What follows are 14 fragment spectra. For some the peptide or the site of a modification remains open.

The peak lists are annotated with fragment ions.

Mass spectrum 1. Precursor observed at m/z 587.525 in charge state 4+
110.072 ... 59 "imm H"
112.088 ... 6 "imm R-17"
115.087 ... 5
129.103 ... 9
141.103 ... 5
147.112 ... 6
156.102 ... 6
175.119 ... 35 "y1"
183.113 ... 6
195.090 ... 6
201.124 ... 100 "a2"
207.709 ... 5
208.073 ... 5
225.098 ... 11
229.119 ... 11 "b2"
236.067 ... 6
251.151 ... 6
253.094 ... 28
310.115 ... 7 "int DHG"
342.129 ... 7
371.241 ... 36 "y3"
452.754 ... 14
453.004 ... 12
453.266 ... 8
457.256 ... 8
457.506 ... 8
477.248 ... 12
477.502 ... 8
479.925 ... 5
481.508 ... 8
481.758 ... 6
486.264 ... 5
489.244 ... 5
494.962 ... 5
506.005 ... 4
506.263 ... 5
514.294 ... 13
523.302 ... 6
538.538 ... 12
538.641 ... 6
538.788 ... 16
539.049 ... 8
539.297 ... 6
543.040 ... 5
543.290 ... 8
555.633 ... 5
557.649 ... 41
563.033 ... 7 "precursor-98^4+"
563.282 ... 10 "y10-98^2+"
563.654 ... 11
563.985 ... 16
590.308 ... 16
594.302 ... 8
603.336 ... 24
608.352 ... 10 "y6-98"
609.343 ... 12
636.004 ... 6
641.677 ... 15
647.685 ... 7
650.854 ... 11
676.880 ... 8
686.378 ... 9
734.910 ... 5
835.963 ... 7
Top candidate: DIDHGMISVRPPS(ph)RPAS(ph)PVR
P(correct): 50%
Alternative assignments: DIDHGMIS(ph)VRPPSRPAS(ph)PVR (35%)

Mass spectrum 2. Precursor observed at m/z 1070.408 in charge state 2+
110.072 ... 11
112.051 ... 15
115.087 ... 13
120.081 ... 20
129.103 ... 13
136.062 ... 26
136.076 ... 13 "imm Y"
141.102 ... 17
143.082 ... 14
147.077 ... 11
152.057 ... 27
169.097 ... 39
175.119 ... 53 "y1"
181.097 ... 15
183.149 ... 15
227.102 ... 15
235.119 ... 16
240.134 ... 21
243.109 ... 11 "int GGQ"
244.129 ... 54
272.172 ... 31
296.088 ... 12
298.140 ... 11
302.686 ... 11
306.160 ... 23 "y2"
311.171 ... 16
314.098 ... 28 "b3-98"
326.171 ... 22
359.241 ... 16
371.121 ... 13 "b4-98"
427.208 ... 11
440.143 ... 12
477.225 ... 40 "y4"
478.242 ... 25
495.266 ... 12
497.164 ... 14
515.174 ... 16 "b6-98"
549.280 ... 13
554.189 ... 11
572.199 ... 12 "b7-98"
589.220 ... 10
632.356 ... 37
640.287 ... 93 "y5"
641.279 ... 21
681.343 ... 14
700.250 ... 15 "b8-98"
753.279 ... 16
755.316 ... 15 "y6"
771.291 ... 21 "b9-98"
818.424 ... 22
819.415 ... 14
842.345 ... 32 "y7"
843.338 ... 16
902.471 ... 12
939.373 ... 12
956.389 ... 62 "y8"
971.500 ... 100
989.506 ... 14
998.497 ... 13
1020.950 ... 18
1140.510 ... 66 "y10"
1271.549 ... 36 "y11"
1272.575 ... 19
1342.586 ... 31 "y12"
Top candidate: S(ph)EDGSGGQAMALNSDYGNMR
P(correct): 75%
Alternative assignments: SEDGS(ph)GGQAMALNSDYGNMR (20%)

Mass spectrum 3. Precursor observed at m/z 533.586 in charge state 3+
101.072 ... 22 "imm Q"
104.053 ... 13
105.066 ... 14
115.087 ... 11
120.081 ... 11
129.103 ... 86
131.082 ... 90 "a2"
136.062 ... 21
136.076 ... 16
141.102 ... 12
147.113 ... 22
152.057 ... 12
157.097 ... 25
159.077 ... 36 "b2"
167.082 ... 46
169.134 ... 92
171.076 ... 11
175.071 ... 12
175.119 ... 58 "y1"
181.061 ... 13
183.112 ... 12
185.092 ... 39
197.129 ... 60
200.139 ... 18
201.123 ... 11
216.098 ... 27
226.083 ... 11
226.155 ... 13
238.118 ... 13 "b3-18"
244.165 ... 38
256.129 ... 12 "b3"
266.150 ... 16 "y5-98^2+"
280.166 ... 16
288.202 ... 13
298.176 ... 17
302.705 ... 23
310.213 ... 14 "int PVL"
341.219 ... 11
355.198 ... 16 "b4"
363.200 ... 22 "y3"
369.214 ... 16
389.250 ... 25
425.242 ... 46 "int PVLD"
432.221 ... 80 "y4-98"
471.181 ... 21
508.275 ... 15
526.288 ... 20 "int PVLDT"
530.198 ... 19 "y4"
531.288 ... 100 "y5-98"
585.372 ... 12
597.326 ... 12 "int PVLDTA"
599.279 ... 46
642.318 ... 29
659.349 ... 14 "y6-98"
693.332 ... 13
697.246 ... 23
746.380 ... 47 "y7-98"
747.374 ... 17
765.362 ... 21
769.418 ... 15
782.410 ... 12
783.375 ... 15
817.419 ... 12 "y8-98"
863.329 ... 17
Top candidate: SAPVLDTASQVS(ph)STR
P(correct): 98%

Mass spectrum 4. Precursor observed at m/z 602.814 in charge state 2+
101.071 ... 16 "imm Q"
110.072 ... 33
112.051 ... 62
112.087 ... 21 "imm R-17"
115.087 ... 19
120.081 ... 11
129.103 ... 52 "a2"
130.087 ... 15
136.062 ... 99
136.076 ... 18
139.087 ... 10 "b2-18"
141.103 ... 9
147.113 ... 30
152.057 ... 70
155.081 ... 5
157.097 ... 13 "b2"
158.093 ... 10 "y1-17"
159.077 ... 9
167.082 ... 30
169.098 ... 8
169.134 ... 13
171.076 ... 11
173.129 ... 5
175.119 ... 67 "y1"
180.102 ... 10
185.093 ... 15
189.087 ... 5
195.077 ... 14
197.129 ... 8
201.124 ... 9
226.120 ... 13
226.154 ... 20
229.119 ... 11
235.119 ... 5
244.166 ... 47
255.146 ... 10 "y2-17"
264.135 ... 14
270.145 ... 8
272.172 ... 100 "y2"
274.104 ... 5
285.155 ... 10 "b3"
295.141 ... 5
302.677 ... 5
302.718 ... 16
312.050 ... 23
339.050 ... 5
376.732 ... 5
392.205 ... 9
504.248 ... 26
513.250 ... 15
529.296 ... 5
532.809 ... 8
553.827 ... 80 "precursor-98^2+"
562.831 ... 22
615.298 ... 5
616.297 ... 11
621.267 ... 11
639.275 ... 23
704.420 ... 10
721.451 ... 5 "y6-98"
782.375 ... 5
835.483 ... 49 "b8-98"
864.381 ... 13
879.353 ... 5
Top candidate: VGQTPLRT(ph)PR
P(correct): 98%

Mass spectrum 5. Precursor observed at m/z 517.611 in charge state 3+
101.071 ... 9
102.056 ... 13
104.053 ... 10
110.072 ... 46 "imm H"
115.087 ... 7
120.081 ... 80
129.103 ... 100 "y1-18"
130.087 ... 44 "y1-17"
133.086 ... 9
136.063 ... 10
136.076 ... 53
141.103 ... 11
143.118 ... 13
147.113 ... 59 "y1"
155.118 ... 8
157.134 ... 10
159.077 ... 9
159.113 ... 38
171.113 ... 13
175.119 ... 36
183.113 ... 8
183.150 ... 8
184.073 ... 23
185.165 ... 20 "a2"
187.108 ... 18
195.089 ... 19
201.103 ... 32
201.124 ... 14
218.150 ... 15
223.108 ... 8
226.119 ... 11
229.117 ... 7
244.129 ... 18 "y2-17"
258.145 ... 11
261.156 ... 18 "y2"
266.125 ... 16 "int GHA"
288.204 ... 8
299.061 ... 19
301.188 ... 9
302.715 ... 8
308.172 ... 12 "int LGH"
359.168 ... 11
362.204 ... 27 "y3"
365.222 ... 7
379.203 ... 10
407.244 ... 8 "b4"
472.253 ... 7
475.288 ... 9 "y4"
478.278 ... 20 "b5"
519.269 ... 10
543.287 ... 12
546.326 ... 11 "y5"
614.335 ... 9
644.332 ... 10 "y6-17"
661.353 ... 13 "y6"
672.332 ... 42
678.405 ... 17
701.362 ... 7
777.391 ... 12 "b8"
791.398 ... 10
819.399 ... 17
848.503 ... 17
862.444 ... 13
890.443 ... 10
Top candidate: VLGHAPSDLDAITNK
P(correct): 99%

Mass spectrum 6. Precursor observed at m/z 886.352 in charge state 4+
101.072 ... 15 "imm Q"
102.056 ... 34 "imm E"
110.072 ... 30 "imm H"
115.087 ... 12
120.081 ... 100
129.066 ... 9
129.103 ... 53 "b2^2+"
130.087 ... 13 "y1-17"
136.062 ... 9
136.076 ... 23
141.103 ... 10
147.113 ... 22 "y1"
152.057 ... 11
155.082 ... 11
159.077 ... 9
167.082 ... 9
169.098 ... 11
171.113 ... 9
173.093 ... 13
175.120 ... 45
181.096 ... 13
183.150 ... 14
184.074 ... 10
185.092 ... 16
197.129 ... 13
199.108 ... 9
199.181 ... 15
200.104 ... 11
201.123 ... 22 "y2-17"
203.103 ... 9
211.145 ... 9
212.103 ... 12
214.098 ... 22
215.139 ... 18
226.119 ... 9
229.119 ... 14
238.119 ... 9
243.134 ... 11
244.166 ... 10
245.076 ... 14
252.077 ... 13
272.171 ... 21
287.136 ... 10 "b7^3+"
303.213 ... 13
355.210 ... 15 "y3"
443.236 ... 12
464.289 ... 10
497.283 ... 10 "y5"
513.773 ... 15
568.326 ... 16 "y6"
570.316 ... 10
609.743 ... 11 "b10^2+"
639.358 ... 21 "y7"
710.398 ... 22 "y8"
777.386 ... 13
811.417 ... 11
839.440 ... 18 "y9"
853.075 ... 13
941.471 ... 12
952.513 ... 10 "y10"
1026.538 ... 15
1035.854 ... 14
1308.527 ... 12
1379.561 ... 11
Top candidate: KKDEDQDEDDVDMGDES(ph)EDDEALEAAAAAHAK
P(correct): 90%

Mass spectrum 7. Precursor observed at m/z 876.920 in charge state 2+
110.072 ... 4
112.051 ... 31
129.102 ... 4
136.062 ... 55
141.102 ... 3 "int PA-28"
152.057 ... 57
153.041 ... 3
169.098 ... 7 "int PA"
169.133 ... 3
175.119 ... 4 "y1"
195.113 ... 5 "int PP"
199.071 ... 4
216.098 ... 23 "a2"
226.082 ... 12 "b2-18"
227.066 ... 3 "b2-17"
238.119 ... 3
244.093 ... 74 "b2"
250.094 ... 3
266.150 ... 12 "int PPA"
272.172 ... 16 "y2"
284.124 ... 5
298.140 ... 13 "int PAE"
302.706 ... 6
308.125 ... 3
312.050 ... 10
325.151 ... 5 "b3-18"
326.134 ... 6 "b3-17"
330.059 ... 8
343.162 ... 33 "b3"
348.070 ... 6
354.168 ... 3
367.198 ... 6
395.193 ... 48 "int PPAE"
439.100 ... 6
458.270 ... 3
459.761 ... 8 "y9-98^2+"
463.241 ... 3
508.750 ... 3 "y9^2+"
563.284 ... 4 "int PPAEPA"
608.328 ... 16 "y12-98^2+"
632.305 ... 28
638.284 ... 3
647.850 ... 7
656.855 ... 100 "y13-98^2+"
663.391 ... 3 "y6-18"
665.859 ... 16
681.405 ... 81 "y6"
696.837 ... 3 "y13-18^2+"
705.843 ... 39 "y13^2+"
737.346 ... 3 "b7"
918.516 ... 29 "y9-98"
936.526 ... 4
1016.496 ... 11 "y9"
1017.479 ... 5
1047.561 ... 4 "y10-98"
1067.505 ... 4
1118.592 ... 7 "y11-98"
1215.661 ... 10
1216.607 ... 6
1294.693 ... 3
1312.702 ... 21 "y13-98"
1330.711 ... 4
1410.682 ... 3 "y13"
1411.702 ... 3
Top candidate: NEVPPAEPAS(ph)PPSKPR
P(correct): 99%

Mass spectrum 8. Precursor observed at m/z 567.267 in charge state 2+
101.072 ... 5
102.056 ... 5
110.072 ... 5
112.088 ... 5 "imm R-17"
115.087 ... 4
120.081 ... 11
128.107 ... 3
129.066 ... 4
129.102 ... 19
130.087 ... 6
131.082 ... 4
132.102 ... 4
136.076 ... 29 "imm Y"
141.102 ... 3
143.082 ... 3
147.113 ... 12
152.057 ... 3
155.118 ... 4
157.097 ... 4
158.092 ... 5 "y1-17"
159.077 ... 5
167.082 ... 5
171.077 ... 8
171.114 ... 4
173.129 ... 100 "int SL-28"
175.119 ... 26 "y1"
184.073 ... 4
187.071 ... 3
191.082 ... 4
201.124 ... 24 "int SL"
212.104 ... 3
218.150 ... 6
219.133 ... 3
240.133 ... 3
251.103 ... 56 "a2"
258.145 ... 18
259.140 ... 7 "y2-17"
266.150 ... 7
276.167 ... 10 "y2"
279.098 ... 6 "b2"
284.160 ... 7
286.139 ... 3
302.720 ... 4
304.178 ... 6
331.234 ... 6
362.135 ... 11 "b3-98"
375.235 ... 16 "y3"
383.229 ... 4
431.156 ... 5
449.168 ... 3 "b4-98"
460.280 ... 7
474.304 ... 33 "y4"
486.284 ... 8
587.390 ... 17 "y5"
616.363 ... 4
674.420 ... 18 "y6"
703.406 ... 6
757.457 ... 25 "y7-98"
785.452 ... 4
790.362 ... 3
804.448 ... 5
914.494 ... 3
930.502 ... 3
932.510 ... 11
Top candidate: DYT(ph)SLVVTR
P(correct): 99%

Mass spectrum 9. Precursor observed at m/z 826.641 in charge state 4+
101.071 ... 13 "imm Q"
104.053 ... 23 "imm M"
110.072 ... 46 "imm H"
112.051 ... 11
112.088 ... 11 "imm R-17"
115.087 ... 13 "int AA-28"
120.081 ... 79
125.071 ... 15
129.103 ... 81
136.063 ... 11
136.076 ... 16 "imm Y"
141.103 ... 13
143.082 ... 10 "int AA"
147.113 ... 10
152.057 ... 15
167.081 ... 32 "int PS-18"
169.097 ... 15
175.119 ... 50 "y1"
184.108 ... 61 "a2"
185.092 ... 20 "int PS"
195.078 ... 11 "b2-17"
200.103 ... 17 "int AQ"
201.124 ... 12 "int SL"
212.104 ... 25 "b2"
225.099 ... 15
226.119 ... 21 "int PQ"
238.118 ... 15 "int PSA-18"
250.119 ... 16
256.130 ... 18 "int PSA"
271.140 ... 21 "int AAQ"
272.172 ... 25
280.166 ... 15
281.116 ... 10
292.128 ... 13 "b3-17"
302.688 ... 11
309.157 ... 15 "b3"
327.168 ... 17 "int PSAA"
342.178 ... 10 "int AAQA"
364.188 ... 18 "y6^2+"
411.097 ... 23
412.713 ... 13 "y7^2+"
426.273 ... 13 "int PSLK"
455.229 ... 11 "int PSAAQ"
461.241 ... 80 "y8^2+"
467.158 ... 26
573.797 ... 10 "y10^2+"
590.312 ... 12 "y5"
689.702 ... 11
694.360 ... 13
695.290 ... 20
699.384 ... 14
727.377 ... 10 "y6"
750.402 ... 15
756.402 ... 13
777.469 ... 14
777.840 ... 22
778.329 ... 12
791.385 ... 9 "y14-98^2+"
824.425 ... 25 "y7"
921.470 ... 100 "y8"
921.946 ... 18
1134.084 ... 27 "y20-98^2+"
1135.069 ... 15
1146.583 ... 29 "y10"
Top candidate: NPPSAAQAAMPSLKPYHTQS(ph)PQPPHMNVAR
P(correct): 75%
Alternative assignments: NPPSAAQAAMPSLKPYHT(ph)QSPQPPHMNVAR (10%)

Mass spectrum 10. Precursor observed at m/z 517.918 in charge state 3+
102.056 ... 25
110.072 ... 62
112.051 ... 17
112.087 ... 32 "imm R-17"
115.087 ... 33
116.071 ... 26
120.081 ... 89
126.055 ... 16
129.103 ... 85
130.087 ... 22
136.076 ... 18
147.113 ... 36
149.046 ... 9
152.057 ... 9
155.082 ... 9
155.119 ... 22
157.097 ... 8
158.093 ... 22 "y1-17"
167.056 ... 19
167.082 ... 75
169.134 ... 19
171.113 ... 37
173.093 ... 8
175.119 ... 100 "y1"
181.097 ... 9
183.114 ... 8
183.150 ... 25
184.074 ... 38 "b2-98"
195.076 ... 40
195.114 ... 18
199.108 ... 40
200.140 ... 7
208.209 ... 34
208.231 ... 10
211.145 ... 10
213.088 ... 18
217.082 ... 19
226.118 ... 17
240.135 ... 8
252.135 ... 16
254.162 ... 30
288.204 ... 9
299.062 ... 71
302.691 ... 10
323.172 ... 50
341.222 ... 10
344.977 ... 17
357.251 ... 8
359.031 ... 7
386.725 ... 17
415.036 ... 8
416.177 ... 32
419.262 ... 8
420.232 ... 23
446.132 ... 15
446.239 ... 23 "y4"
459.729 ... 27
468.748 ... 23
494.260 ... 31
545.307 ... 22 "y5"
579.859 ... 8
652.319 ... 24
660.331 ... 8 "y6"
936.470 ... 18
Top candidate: NS(ph)SLLSLPDVVGDR
P(correct): 40%
Alternative assignments: NSSLLS(ph)LPDVVGDR (35%); NSS(ph)LLSLPDVVGDR (10%)

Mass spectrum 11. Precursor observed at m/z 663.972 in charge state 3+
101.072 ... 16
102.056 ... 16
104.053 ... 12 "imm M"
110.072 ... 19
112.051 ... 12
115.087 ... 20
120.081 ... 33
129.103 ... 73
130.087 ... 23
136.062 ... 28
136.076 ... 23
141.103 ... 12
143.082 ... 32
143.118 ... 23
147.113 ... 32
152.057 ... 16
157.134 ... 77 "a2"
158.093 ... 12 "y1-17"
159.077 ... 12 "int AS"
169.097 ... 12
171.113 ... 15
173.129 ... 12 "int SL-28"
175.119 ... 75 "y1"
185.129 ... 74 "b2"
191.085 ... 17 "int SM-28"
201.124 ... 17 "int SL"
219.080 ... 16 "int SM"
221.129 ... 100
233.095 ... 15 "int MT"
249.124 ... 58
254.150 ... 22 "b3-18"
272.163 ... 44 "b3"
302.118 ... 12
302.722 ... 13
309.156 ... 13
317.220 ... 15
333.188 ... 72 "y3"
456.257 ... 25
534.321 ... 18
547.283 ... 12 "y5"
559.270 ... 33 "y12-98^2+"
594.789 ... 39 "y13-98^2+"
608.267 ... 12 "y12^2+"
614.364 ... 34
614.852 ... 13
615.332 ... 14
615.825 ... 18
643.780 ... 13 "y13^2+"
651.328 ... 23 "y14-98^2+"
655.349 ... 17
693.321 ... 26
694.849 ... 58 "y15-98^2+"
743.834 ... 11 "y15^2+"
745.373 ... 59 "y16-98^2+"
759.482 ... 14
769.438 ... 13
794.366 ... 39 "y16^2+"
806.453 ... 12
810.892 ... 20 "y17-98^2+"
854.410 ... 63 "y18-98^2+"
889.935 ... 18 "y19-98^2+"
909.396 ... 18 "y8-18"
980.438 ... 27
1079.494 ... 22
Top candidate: LASMTSLAGSGSRGS(ph)VDSAR
P(correct): 40%
Alternative assignments: LASMTSLAGS(ph)GSRGSVDSAR (30%); LASMTSLAGSGS(ph)RGSVDSAR (25%)

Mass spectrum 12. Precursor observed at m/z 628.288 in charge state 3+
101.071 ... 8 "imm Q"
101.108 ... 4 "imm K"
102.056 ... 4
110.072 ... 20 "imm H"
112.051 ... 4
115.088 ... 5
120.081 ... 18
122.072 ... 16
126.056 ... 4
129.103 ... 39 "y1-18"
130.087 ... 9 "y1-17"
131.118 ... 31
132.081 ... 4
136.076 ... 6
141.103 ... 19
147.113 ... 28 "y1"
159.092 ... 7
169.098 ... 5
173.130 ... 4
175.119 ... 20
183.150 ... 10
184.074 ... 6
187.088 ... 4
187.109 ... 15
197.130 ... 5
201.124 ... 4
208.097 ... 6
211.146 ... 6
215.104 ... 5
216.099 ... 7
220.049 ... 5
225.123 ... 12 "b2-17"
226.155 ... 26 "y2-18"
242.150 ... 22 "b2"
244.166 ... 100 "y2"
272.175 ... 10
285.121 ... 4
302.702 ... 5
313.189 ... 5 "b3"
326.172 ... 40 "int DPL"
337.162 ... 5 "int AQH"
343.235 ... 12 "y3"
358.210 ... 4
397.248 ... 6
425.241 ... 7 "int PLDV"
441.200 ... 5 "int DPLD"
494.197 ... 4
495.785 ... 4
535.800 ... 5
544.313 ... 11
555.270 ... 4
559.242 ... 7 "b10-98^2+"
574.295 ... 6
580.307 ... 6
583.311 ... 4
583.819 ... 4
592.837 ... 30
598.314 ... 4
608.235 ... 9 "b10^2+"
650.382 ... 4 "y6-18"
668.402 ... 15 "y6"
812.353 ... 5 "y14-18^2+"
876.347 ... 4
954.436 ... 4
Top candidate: LQAQHHS(ph)M(ox)ADPLDVPK
P(correct): 90%

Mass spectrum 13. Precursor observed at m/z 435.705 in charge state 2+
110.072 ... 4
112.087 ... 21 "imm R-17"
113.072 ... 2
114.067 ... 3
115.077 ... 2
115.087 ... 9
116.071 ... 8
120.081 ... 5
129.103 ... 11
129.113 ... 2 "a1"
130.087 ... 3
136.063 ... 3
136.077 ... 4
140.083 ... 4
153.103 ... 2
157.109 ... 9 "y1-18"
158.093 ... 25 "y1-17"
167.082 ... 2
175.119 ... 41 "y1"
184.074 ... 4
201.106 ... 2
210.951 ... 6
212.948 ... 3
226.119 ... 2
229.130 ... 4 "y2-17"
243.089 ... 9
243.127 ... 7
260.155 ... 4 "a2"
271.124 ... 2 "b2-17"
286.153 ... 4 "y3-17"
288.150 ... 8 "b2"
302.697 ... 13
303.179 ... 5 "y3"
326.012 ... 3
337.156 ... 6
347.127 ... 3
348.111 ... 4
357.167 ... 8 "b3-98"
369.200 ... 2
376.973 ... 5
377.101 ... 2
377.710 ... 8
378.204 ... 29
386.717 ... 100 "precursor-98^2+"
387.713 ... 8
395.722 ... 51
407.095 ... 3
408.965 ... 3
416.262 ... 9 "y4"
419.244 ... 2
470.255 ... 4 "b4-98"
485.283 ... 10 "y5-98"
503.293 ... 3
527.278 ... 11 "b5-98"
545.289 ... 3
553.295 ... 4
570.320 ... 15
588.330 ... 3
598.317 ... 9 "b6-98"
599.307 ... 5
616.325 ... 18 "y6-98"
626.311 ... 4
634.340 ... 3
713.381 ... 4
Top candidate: RMS(ph)LGAR
P(correct): 99%

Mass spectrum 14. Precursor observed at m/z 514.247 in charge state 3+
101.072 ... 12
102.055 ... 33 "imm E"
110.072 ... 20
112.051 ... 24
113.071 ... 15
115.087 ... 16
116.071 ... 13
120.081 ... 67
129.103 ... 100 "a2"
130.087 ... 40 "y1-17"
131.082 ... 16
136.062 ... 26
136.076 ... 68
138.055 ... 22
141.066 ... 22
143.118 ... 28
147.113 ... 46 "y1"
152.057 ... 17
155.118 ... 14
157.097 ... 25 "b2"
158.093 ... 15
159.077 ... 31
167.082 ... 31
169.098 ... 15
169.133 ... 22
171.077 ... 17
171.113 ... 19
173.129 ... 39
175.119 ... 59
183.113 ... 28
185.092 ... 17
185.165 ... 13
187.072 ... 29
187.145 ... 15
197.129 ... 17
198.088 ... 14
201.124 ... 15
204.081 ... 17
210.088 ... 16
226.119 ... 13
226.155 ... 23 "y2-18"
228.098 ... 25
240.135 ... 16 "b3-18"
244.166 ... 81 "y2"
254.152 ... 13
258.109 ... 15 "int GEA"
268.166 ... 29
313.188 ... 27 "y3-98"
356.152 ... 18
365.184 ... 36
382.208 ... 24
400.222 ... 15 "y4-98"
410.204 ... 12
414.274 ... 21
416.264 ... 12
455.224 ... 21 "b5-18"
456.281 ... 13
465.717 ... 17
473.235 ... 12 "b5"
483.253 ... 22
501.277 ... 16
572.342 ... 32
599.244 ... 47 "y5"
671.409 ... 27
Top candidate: VGTNTIGEAVTSS(ph)PK
P(correct): 85%
Alternative assignments: VGTNTIGEAVTS(ph)SPK (10%)

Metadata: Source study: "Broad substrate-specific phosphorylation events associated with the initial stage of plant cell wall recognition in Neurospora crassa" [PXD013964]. The sample is from Neurospora crassa. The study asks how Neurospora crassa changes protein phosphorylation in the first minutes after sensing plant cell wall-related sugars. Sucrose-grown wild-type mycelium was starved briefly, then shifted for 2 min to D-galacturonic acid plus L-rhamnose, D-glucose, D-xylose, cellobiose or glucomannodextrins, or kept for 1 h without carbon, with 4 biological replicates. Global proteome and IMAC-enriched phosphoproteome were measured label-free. For digestion, trypsin was used. Instrument of acquisition: Q Exactive.